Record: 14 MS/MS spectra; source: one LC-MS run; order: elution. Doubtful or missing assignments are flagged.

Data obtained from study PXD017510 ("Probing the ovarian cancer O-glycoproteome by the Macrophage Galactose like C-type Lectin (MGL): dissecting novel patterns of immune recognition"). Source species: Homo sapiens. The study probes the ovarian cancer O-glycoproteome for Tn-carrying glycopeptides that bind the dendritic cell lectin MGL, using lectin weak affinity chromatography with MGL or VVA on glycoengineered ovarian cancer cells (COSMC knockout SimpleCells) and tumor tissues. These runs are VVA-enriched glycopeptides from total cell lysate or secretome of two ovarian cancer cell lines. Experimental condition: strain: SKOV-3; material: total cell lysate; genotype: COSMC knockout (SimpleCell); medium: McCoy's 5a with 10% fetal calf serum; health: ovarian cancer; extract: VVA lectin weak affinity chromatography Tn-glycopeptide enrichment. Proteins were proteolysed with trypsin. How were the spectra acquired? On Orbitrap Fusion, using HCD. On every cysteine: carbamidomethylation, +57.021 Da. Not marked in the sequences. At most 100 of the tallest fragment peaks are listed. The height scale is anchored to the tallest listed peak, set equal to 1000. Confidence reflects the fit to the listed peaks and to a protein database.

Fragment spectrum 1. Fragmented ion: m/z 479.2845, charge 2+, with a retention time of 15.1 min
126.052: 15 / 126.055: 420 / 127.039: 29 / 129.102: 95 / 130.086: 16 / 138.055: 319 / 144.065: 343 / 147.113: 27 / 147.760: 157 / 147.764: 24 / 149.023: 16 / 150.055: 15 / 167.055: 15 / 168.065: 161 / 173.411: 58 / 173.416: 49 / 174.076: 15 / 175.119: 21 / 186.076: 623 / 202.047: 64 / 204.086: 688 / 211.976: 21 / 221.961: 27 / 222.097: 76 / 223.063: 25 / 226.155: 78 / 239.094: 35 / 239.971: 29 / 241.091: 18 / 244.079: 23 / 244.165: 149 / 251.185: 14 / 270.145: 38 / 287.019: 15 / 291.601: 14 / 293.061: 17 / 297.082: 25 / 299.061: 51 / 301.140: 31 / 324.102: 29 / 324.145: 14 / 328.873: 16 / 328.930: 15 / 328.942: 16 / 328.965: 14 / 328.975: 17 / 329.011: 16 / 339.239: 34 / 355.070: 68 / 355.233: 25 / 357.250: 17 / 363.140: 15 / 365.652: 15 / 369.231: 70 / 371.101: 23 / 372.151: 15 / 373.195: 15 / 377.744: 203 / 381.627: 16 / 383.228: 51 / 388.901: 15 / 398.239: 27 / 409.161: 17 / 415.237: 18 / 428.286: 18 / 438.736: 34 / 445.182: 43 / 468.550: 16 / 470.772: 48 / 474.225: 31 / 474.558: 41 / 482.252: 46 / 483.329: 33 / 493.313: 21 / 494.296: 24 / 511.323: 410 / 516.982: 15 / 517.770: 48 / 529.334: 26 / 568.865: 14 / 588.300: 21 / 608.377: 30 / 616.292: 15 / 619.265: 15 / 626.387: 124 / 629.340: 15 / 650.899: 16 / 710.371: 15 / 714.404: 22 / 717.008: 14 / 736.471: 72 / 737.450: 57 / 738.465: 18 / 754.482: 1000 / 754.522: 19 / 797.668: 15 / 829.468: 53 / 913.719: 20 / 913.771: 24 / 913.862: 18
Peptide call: KPT[Glycan:O-HexNAc1]AIPK
Match confidence: very likely, 90%
Alternative assignments: none in contention
Modifications: O-linked sugar of composition HexNAc1 on T3 | Molecular formula: C43H76N10O14 | Calculated monoisotopic mass: 956.5542 Da | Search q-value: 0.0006
Peak assignments: 129.102 (y1-H2O), 130.086 (y1-NH3), 138.055 (HexNAc fragment oxonium), 144.065 (HexNAc fragment oxonium), 147.113 (y1), 168.065 (HexNAc-2H2O oxonium), 186.076 (HexNAc-H2O oxonium), 204.086 (HexNAc oxonium), 226.155 (b2), 244.165 (y2), 270.145 (internal PTA), 339.239 (y3-H2O), 357.250 (y3), 377.744 (Y0^2), 383.228 (internal PTAI), 398.239 (b4), 428.286 (y4), 483.329 (a5), 493.313 (b5-H2O), 494.296 (b5-NH3), 511.323 (b5), 529.334 (y5), 608.377 (b6), 626.387 (y6), 754.482 (Y0)

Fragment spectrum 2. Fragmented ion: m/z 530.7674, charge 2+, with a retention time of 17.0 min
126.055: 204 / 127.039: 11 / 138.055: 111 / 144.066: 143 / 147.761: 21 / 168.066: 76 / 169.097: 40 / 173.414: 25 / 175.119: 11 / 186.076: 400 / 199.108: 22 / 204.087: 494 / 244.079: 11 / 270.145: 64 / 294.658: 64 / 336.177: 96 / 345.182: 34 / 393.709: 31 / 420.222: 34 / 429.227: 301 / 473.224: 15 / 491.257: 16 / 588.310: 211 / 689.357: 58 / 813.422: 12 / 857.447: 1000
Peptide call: APTPGTASR with O-linked sugar of composition HexNAc1 (+203.079 Da); the site is not settled
Match confidence: very likely, 90%
Alternative assignments: none in contention
Peak assignments: 138.055 (HexNAc fragment oxonium), 144.066 (HexNAc fragment oxonium), 168.066 (HexNAc-2H2O oxonium), 169.097 (b2), 175.119 (y1), 186.076 (HexNAc-H2O oxonium), 199.108 (internal PT), 204.087 (HexNAc oxonium), 270.145 (b3), 294.658 (y6^2), 336.177 (y7-H2O^2), 345.182 (y7^2), 393.709 (y8^2), 429.227 (Y0^2), 491.257 (y5), 588.310 (y6), 689.357 (y7), 857.447 (Y0)

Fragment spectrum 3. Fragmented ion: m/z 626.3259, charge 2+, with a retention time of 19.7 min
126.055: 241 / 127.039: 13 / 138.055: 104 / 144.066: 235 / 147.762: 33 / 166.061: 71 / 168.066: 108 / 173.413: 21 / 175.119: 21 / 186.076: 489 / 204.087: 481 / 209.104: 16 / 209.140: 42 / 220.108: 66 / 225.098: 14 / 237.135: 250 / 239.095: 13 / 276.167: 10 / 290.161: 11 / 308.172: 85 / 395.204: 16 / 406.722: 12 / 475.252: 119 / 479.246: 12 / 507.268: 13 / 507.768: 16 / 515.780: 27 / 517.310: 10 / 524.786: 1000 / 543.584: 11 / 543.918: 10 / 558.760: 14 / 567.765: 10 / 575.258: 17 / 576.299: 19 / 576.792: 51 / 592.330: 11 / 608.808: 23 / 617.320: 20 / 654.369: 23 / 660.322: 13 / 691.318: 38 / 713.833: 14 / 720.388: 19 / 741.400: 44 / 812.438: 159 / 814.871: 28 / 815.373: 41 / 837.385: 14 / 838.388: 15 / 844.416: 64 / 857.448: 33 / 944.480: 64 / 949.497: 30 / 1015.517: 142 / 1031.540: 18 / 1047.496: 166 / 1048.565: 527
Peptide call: VHASHQLTR, carrying O-linked sugar of composition HexNAc1 (+203.079 Da) at an undetermined site
Match confidence: very likely, 90%
Alternative assignments: none in contention
Peak assignments: 138.055 (HexNAc fragment oxonium), 144.066 (HexNAc fragment oxonium), 168.066 (HexNAc-2H2O oxonium), 175.119 (y1), 186.076 (HexNAc-H2O oxonium), 204.087 (HexNAc oxonium), 209.104 (internal HA), 209.140 (a2), 225.098 (internal SH), 237.135 (b2), 276.167 (y2), 290.161 (b3-H2O), 308.172 (b3), 395.204 (b4), 406.722 (y7^2), 475.252 (y8^2), 517.310 (y4), 524.786 (Y0^2), 654.369 (y5), 660.322 (b6), 741.400 (y6), 812.438 (y7), 949.497 (y8), 1048.565 (Y0)

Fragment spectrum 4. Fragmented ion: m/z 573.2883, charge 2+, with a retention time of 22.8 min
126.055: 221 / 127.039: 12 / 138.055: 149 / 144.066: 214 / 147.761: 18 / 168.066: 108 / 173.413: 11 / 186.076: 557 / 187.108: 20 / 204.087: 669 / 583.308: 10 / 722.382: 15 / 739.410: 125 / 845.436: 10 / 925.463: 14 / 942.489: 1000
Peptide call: none found

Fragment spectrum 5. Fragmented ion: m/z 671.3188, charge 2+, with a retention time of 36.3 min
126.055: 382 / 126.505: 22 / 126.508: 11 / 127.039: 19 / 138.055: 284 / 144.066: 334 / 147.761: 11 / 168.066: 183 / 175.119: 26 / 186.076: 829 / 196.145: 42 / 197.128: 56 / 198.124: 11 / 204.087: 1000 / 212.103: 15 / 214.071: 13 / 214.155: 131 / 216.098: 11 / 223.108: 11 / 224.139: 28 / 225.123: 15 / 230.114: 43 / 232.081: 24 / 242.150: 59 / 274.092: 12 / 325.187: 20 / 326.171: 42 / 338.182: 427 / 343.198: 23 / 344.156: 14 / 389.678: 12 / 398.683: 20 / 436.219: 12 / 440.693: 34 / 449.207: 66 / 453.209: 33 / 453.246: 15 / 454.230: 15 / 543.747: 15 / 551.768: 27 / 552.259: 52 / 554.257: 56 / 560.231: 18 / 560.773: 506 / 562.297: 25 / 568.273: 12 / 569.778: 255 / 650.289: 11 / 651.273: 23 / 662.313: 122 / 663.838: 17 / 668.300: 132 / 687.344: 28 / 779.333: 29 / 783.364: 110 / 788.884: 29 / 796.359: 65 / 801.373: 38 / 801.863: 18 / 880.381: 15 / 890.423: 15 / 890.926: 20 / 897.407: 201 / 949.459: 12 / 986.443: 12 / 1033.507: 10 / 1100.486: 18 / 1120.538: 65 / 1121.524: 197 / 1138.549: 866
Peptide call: QITQNTDYR and O-linked sugar of composition HexNAc1 (+203.079 Da), position not fixed by the fragments
Match confidence: very likely, 90%
Alternative assignments: none in contention
Peak assignments: 138.055 (HexNAc fragment oxonium), 144.066 (HexNAc fragment oxonium), 168.066 (HexNAc-2H2O oxonium), 175.119 (y1), 186.076 (HexNAc-H2O oxonium), 204.087 (HexNAc oxonium), 212.103 (internal TQ-H2O), 214.155 (a2), 216.098 (internal NT), 224.139 (b2-H2O), 225.123 (b2-NH3), 230.114 (internal TQ), 242.150 (b2), 325.187 (b3-H2O), 326.171 (b3-NH3), 338.182 (y2), 343.198 (b3), 344.156 (internal TQN), 389.678 (y6-H2O^2), 398.683 (y6^2), 440.693 (y7-NH3^2), 449.207 (y7^2), 453.209 (y3), 453.246 (b4-H2O), 454.230 (b4-NH3), 554.257 (y4), 568.273 (b5-NH3), 569.778 (Y0^2), 650.289 (y5-H2O), 651.273 (y5-NH3), 668.300 (y5), 779.333 (y6-NH3), 783.364 (b7-H2O), 796.359 (y6), 801.373 (b7), 880.381 (y7-NH3), 897.407 (y7), 1138.549 (Y0)

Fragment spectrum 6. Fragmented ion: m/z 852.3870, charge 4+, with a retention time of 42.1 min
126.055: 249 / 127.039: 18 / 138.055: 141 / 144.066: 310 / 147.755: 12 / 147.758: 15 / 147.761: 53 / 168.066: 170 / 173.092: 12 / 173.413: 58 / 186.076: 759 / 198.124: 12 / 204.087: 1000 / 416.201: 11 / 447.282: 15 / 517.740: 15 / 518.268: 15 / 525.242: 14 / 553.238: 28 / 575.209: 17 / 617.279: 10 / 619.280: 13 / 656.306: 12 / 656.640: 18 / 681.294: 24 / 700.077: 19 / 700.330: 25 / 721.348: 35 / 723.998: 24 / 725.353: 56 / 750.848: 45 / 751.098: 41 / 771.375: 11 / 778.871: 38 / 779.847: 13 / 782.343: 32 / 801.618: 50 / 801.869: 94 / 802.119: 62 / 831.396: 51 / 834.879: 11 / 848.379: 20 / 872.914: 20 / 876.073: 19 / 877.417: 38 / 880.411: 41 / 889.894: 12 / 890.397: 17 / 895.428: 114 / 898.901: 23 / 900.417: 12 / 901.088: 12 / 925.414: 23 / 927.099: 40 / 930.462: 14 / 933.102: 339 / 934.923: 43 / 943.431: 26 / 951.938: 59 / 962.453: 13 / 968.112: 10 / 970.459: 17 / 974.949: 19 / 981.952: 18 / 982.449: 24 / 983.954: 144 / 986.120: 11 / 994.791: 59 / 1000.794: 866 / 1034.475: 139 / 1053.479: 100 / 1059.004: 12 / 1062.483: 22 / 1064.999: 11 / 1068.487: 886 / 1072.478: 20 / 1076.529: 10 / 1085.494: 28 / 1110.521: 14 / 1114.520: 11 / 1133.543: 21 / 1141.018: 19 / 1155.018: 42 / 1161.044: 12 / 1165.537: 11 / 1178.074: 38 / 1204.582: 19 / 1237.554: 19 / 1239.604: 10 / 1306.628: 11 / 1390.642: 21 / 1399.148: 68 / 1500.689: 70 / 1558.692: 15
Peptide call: TAEGGHQTIPGHEQDHTAVPTDQTGGR + O-linked sugar of composition HexNAc3 (+609.238 Da) (site open)
Match confidence: very likely, 90%
Alternative assignments: none in contention
Peak assignments: 138.055 (HexNAc fragment oxonium), 144.066 (HexNAc fragment oxonium), 168.066 (HexNAc-2H2O oxonium), 173.092 (b2), 186.076 (HexNAc-H2O oxonium), 204.087 (HexNAc oxonium), 416.201 (y8^2), 518.268 (y5), 525.242 (a6), 553.238 (b6), 656.306 (b19^3), 656.640 (b19^3 13C), 681.294 (b7), 700.077 (Y0^4), 700.330 (Y0^4 13C), 750.848 (Y1^4), 751.098 (Y1^4 13C), 779.847 (b15^2), 782.343 (b8), 831.396 (y8), 848.379 (b16^2), 877.417 (b9-H2O), 889.894 (b17-H2O^2), 890.397 (b17-H2O^2 13C), 895.428 (b9), 898.901 (b17^2), 925.414 (b18-H2O^2), 930.462 (y9), 933.102 (Y0^3), 943.431 (y18-NH3^2), 951.938 (y18^2), 974.949 (b19-H2O^2), 983.954 (b19^2), 1000.794 (Y1^3), 1059.004 (y20^2), 1114.520 (y21-NH3^2), 1239.604 (y12), 1399.148 (Y0^2), 1500.689 (Y1^2), 1558.692 (b15)

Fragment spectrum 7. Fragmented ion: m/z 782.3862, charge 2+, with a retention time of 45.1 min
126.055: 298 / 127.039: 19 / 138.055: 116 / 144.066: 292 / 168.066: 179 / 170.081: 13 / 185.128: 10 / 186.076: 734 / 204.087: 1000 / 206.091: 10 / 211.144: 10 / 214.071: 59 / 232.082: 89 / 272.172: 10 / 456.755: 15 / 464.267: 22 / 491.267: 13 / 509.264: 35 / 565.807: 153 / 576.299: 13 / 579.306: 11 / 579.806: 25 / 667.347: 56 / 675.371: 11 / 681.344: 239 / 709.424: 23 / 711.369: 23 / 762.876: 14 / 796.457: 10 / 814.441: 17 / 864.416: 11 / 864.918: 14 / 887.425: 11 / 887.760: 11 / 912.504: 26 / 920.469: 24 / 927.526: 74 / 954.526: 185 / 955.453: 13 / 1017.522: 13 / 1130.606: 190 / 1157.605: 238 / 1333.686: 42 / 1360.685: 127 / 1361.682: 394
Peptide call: none found

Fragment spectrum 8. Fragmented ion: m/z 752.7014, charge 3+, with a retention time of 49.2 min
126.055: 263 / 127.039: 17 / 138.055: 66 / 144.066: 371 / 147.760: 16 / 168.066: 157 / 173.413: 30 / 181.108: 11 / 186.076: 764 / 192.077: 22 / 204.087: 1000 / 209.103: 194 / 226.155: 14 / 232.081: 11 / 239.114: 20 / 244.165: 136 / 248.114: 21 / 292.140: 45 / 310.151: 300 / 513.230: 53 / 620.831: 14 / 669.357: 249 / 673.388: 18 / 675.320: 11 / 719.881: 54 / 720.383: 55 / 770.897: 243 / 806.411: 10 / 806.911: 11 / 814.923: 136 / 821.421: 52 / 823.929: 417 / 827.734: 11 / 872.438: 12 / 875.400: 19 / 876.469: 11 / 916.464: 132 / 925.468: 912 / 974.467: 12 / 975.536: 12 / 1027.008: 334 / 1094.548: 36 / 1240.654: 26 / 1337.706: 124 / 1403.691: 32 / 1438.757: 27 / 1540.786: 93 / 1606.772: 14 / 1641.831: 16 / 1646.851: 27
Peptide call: AHTPPGNAEVTTNIPK, carrying O-linked sugar of composition HexNAc3 (+609.238 Da) at an undetermined site
Match confidence: very likely, 90%
Alternative assignments: none in contention
Peak assignments: 138.055 (HexNAc fragment oxonium), 144.066 (HexNAc fragment oxonium), 168.066 (HexNAc-2H2O oxonium), 181.108 (a2), 186.076 (HexNAc-H2O oxonium), 204.087 (HexNAc oxonium), 209.103 (b2), 226.155 (y2-H2O), 239.114 (internal HT), 244.165 (y2), 292.140 (b3-H2O), 310.151 (b3), 620.831 (y12^2), 669.357 (y13^2), 673.388 (y6), 675.320 (b7), 719.881 (y14^2), 720.383 (y14^2 13C), 823.929 (Y0^2), 875.400 (b9), 925.468 (Y1^2), 974.467 (b10), 1240.654 (y12), 1337.706 (y13), 1403.691 (b14), 1438.757 (y14), 1646.851 (Y0)

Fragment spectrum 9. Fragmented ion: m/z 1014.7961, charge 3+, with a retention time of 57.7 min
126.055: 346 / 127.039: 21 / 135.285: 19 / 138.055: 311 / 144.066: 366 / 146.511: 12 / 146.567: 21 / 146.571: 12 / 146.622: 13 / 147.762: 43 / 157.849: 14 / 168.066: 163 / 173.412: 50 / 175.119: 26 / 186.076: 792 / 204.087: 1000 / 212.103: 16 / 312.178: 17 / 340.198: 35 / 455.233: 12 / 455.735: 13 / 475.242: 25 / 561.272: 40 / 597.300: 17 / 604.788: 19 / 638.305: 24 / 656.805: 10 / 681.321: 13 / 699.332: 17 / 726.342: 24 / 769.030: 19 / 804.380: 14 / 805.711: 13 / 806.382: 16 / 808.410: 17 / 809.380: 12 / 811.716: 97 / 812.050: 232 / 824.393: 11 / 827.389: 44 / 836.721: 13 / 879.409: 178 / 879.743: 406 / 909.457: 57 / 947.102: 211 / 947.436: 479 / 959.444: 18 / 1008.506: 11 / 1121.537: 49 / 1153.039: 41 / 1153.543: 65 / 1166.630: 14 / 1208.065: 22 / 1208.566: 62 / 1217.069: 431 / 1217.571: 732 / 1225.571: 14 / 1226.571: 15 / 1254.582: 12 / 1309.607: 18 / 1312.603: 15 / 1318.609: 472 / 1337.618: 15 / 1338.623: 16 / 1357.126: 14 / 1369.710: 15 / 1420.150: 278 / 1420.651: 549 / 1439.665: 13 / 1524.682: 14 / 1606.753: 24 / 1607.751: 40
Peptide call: GAPNKEETPATESPDTGLYYHR and O-linked sugar of composition HexNAc3 (+609.238 Da), position not fixed by the fragments
Match confidence: very likely, 90%
Alternative assignments: none in contention
Peak assignments: 138.055 (HexNAc fragment oxonium), 144.066 (HexNAc fragment oxonium), 168.066 (HexNAc-2H2O oxonium), 175.119 (y1), 186.076 (HexNAc-H2O oxonium), 204.087 (HexNAc oxonium), 212.103 (internal PN), 312.178 (y2), 340.198 (internal PNK), 455.233 (y7^2), 455.735 (y7^2 13C), 475.242 (y3), 561.272 (y9^2), 597.300 (b6), 604.788 (y10^2), 638.305 (y4), 656.805 (b13^2), 699.332 (internal PNKEET), 726.342 (b7), 769.030 (y20^3), 808.410 (y6), 809.380 (b8-H2O), 811.716 (Y0^3), 812.050 (Y0^3 13C), 827.389 (b8), 879.409 (Y1^3), 879.743 (Y1^3 13C), 909.457 (y7), 1121.537 (y9), 1153.039 (y20^2), 1153.543 (y20^2 13C), 1208.566 (y10), 1217.069 (Y0^2), 1217.571 (Y0^2 13C), 1225.571 (b12), 1226.571 (b12 13C), 1312.603 (b13), 1318.609 (Y1^2), 1337.618 (y11), 1338.623 (y11 13C), 1420.651 (y12-H2O), 1524.682 (b15), 1606.753 (y14), 1607.751 (y14 13C)

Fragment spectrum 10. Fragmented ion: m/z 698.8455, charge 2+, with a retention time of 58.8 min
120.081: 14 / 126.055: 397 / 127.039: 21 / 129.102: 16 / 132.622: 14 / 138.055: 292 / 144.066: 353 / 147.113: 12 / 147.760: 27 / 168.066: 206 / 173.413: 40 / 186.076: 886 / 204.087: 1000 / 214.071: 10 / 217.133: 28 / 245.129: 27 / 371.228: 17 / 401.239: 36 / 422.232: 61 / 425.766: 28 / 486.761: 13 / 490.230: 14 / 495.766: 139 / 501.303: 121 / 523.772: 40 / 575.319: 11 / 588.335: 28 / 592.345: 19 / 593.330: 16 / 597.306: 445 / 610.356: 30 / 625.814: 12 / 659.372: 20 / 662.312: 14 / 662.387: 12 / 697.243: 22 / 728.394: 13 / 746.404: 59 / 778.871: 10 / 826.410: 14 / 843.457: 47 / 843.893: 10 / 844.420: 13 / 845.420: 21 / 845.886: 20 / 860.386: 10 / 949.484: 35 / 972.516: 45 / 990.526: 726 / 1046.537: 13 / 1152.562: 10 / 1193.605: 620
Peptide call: FPSASPGSLK, carrying O-linked sugar of composition HexNAc2 (+406.159 Da) at an undetermined site
Match confidence: very likely, 90%
Alternative assignments: none in contention
Peak assignments: 120.081 (immonium F), 129.102 (y1-H2O), 138.055 (HexNAc fragment oxonium), 144.066 (HexNAc fragment oxonium), 147.113 (y1), 168.066 (HexNAc-2H2O oxonium), 186.076 (HexNAc-H2O oxonium), 204.087 (HexNAc oxonium), 217.133 (a2), 245.129 (b2), 422.232 (y9^2), 490.230 (b5), 495.766 (Y0^2), 501.303 (y5), 588.335 (y6), 597.306 (Y1^2), 659.372 (y7), 728.394 (y8-H2O), 746.404 (y8), 826.410 (b9-H2O), 843.457 (y9), 844.420 (b9), 990.526 (Y0), 1193.605 (Y1)

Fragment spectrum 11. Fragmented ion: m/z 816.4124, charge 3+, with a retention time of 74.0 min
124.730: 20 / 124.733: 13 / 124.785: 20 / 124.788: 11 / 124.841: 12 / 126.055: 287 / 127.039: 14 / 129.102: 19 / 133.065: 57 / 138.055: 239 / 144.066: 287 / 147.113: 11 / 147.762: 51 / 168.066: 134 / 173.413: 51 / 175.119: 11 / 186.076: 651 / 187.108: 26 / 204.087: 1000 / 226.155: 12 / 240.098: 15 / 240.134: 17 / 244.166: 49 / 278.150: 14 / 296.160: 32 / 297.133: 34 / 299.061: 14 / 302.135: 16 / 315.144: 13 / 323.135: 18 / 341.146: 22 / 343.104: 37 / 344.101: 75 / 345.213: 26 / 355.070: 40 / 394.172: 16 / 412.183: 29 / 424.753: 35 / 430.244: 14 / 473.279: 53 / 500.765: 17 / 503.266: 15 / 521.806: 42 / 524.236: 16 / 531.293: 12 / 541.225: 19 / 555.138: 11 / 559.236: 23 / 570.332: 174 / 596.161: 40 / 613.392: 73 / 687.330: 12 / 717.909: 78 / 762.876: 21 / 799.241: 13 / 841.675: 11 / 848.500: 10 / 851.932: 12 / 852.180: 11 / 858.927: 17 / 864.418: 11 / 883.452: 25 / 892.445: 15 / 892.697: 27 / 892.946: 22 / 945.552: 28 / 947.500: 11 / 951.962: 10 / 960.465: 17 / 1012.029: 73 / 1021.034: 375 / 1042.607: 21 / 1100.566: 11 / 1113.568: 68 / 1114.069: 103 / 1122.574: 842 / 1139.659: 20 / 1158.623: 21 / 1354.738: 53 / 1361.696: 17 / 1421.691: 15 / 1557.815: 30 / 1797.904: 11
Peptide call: no reliable match

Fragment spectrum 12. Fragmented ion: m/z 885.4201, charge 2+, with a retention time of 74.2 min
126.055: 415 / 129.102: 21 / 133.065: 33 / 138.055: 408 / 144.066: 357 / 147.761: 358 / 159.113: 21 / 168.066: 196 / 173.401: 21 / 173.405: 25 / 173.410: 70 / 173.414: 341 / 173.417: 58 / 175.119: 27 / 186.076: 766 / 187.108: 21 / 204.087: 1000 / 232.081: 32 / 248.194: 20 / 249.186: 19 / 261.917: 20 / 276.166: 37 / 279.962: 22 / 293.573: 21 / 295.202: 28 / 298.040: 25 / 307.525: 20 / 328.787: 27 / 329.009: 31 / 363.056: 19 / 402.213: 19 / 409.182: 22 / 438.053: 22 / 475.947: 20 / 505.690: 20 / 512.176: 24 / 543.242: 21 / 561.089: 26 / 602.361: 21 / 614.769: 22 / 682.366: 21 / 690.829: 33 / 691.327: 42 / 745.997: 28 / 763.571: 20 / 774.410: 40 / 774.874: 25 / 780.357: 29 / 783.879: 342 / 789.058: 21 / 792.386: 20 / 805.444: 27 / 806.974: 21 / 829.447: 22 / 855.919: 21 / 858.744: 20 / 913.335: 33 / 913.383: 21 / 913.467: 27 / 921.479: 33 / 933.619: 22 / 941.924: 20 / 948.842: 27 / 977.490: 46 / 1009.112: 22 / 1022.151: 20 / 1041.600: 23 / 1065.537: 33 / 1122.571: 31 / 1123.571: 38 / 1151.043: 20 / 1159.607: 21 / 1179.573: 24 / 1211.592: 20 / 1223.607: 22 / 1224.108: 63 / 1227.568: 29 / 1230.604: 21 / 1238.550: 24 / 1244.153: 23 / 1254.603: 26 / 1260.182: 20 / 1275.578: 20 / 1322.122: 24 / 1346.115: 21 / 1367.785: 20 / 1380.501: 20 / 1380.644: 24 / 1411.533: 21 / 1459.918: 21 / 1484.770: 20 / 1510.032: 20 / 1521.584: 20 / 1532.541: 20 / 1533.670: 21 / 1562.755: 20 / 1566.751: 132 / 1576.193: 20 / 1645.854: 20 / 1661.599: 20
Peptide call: SVGGSGGGSFGDNLVTR with O-linked sugar of composition HexNAc1 (+203.079 Da) (unlocalised)
Match confidence: very likely, 90%
Alternative assignments: none in contention
Peak assignments: 138.055 (HexNAc fragment oxonium), 144.066 (HexNAc fragment oxonium), 159.113 (a2), 168.066 (HexNAc-2H2O oxonium), 175.119 (y1), 186.076 (HexNAc-H2O oxonium), 187.108 (b2), 204.087 (HexNAc oxonium), 276.166 (y2), 602.361 (y5), 690.829 (y15^2), 691.327 (y15^2 13C), 774.410 (y7), 783.879 (Y0^2), 921.479 (y8), 1065.537 (y10), 1179.573 (y12), 1380.644 (y15), 1566.751 (Y0)

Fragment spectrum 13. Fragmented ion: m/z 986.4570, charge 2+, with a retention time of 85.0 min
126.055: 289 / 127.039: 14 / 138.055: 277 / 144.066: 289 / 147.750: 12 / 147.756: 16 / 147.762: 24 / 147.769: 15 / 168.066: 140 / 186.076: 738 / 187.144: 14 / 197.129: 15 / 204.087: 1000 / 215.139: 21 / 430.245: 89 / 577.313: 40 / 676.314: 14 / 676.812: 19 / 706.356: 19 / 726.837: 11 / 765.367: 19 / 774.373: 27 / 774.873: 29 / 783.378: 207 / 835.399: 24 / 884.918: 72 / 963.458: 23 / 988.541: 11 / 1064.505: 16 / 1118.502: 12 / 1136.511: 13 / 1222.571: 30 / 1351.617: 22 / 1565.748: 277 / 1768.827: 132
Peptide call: ITEGTTQEEFPWK with O-linked sugar of composition HexNAc2 (+406.159 Da) (unlocalised)
Match confidence: very likely, 90%
Alternative assignments: none in contention
Peak assignments: 138.055 (HexNAc fragment oxonium), 144.066 (HexNAc fragment oxonium), 168.066 (HexNAc-2H2O oxonium), 186.076 (HexNAc-H2O oxonium), 187.144 (a2), 197.129 (b2-H2O), 204.087 (HexNAc oxonium), 215.139 (b2), 430.245 (y3), 577.313 (y4), 676.314 (y11^2), 676.812 (y11^2 13C), 706.356 (y5), 726.837 (y12^2), 783.378 (Y0^2), 835.399 (y6), 884.918 (Y1^2), 963.458 (y7), 1064.505 (y8), 1118.502 (b10-H2O), 1136.511 (b10), 1222.571 (y10), 1351.617 (y11), 1565.748 (Y0), 1768.827 (Y1)

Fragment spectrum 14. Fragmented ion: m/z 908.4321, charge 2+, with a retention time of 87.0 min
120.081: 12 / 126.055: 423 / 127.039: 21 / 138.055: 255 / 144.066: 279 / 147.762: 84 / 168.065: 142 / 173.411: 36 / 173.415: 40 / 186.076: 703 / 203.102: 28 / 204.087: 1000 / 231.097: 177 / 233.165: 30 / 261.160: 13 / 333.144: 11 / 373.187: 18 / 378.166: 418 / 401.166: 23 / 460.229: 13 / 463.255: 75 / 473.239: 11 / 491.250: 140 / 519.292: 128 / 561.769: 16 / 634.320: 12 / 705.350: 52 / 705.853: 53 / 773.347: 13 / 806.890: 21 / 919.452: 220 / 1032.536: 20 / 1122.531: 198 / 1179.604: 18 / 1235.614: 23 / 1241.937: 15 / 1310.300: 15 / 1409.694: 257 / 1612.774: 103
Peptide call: TEFIPSTDPFQK with O-linked sugar of composition HexNAc2 (+406.159 Da) (unlocalised)
Match confidence: very likely, 90%
Alternative assignments: none in contention
Peak assignments: 120.081 (immonium F), 138.055 (HexNAc fragment oxonium), 144.066 (HexNAc fragment oxonium), 168.065 (HexNAc-2H2O oxonium), 186.076 (HexNAc-H2O oxonium), 203.102 (a2), 204.087 (HexNAc oxonium), 231.097 (b2), 233.165 (internal FI-CO), 261.160 (internal FI), 373.187 (internal PFQ), 378.166 (b3), 401.166 (internal PSTD), 460.229 (y8^2), 463.255 (a4), 473.239 (b4-H2O), 491.250 (b4), 519.292 (y4), 634.320 (y5), 705.350 (Y0^2), 705.853 (Y0^2 13C), 806.890 (Y1^2), 919.452 (y8), 1032.536 (y9), 1179.604 (y10), 1409.694 (Y0), 1612.774 (Y1)